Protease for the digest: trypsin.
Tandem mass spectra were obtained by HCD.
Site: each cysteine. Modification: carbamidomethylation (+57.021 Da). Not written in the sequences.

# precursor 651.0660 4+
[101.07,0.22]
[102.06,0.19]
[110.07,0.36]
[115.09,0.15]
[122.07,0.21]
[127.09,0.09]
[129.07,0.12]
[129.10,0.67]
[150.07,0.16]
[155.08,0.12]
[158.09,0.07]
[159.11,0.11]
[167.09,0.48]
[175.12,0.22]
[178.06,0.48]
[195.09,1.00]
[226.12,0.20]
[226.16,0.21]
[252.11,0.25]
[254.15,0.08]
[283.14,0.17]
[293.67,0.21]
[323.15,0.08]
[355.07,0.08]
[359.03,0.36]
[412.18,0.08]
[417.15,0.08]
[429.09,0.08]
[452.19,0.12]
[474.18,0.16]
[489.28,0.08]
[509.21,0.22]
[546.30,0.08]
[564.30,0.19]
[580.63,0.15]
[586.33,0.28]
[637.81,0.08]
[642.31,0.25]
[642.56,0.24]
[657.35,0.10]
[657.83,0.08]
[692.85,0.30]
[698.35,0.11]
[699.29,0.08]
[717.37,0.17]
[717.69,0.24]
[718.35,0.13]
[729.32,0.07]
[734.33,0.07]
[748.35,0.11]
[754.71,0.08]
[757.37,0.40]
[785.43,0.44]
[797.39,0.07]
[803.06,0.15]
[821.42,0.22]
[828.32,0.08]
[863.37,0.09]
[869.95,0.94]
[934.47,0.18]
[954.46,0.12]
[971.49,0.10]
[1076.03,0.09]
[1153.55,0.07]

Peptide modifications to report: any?
No reportable modification.

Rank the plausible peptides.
{"GHGAEGPQEPKEAADRADGAAPGVASR": "99%"}

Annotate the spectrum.
imm(Q): 101.07
imm(E): 102.06
imm(H): 110.07
int GP-CO: 127.09
int GA: 129.07
int GP: 155.08
y1-NH3: 158.09
a2: 167.09
y1: 175.12
b2: 195.09
int PQ: 226.12
int PK: 226.16
b3: 252.11
int PGV: 254.15
int GPQ: 283.14
y6(2+): 293.67
b4: 323.15
int EGPQ: 412.18
b5: 452.19
y5: 489.28
b6: 509.21
y12(2+): 564.30
y6: 586.33
y15(2+): 692.85
y21(3+): 698.35
y22(3+): 717.37
b15-NH3(2+): 729.32
b8: 734.33
y16(2+): 757.37
y9: 785.43
y25(3+): 803.06
y17(2+): 821.42
b9: 863.37
y18(2+): 869.95
y19(2+): 934.47
y11-NH3: 954.46
y11: 971.49

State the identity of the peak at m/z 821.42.
The peak at m/z 821.42 is the ion y17(2+), which here means the last 17 residues (KEAADRADGAAPGVASR), charge 2+.

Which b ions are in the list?
b2, b3, b4, b5, b6, b8 and b9.

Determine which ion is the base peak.
The peak at m/z 195.09 is the ion b2, which here means the first 2 residues (GH), charge 1+.